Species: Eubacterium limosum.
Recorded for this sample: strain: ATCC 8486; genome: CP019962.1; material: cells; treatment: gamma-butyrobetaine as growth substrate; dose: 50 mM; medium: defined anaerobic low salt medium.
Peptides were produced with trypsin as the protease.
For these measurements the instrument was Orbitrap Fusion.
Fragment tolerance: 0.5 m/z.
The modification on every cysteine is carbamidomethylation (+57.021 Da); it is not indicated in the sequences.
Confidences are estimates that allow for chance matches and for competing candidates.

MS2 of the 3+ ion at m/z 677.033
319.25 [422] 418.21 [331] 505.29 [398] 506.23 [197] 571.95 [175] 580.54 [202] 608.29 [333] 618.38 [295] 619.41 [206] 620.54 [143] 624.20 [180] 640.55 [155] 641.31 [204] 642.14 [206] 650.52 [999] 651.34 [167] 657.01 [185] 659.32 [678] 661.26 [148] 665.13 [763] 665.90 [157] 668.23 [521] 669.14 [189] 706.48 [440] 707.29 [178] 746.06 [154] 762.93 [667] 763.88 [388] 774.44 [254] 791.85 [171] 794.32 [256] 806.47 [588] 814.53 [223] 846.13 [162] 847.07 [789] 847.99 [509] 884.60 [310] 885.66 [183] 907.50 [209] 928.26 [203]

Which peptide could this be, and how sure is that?
LTEEVLEAEQLGVLSVGSR
Conf.: 0.99
Alternative assignments: -

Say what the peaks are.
{"y3": 319.25, "y4": 418.21, "y5": 505.29, "b10(2+)": 571.95, "y12(2+)": 608.29, "y6": 618.38, "b12(2+)": 657.01, "b13(2+)": 706.48, "b14(2+)": 762.93, "y8": 774.44, "b15(2+)": 806.47, "b7": 814.53, "b16-18(2+)": 847.07, "b17(2+)": 884.60, "b18(2+)": 928.26}

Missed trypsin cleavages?
No missed sites.

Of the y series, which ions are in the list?
y3, y4, y5, y6, y8 and y12.